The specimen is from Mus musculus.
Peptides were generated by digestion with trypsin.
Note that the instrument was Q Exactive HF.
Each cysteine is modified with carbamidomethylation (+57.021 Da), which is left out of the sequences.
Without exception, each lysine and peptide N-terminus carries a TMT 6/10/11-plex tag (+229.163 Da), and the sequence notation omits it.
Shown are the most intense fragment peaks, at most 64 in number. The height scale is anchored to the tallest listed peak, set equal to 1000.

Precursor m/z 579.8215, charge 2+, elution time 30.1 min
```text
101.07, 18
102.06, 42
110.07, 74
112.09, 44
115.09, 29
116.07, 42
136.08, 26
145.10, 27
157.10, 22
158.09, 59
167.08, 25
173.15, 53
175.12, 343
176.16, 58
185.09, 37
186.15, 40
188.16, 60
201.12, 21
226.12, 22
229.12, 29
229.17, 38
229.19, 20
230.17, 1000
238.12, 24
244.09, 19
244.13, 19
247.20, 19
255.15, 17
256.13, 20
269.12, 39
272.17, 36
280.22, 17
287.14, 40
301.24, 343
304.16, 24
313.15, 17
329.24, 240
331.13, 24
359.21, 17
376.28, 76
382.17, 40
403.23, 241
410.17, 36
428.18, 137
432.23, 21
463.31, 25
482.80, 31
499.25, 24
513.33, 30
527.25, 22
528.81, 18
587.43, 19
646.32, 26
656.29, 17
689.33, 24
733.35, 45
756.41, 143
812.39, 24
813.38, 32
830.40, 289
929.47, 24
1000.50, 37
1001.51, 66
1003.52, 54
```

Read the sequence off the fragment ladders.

Charge 2+ and m/z 579.8215 put the neutral mass of the precursor at 1157.628 Da.

y ladder, starting at 19.018 for water plus a proton, read from the C-terminus:
y1 175.12: +156.10 = R
y2 304.16: +129.04 = E
y3 403.23: +99.07 = V
y? 646.32: +243.09 = a gap consistent with D + Q, or E + N, or G + W
y? 733.35: +87.03 = S
y? 830.40: +97.05 = P
Remaining mass between the last y ion and MH+: 328.24 = V with the terminal +229.16

b series, N-terminal end first, starting from the mass of a proton (1.007):
b1 329.24: +328.23 = V with the terminal +229.16
b3 513.33: +184.09 = a gap consistent with P + S
b? 756.41: +243.08 = a gap consistent with D + Q, or E + N
Going from the last b ion to the whole peptide (MH+ minus water): 384.22 = residues left unassigned

From these steps alone: VPS<243.08>VER.

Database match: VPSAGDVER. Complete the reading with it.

243.08 = AGD (calculated 243.086)
Peptide mass: 1157.624 Da (calculated).

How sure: 0.99
Marked peaks: 230.17 is intact tag, 175.12 is y(1), 301.24 is a(1), 830.40 is y(8), 403.23 is y(3), 329.24 is b(1), 756.41 is b(6), 428.18 is internal-PSAGD, 158.09 is y(1)-NH3, 733.35 is y(7), 112.09 is immonium R-NH3, 102.06 is immonium E, 287.14 is y(2)-NH3, 185.09 is internal-PS, 813.38 is y(8)-NH3, 513.33 is b(3), 229.12 is internal-VE, 646.32 is y(6), 167.08 is internal-PS-H2O, 238.12 is internal-PSA-H2O, 304.16 is y(2), 331.13 is internal-SAGD, 812.39 is y(8)-H2O, 527.25 is internal-PSAGDV, 157.10 is internal-PS-CO, 201.12 is internal-VE-CO, 256.13 is internal-PSA, 244.09 is internal-AGD, 313.15 is internal-PSAG